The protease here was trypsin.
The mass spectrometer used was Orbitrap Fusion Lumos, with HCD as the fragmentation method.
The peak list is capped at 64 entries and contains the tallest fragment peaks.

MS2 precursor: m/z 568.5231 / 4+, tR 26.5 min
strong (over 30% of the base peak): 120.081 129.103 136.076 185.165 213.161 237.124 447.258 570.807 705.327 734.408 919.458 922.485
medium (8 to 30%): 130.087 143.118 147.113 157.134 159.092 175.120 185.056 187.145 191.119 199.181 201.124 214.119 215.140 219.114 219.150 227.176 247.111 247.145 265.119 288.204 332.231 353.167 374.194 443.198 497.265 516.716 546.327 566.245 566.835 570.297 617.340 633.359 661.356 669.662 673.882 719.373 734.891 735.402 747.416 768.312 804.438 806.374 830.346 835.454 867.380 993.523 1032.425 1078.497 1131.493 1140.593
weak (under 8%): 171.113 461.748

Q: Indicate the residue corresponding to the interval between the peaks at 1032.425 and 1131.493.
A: Gap: 99.068 | Match: valine (V) | Residue mass: 99.068

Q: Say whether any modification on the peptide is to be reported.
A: Yes: deamidation on N19.

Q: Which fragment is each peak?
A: Imm-F (120.081); y(1)-H2O (129.103); y(1)-NH3 (130.087); Imm-Y (136.076); AV-CO internal (143.118); y(1) (147.113); AV internal (171.113); FA-CO internal (191.119); FA internal (219.114); VF-CO internal (219.150); a(2) (237.124); b(2)-H2O (247.111); VF internal (247.145); b(2) (265.119); y(3) (332.231); y(4) (447.258); y(9) 2+ (461.748); y(10) 2+ (497.265); b(10) 2+ (516.716); y(5) (546.327); b(11) 2+ (566.245); y(11) 2+ (570.807); y(6) (633.359); y(20) 3+ (669.662); y(7) (734.408); b(8) (830.346); y(8) (835.454); y(9) (922.485); y(10) (993.523); b(10) (1032.425); b(11) (1131.493); y(11) (1140.593)

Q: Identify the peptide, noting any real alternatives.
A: {"TYGGHGEQMAVFASTTSVN[Deamidated]GKK": 0.99}

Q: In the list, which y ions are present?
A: y1, y3, y4, y5, y6, y7, y8, y9, y10, y11 and y20.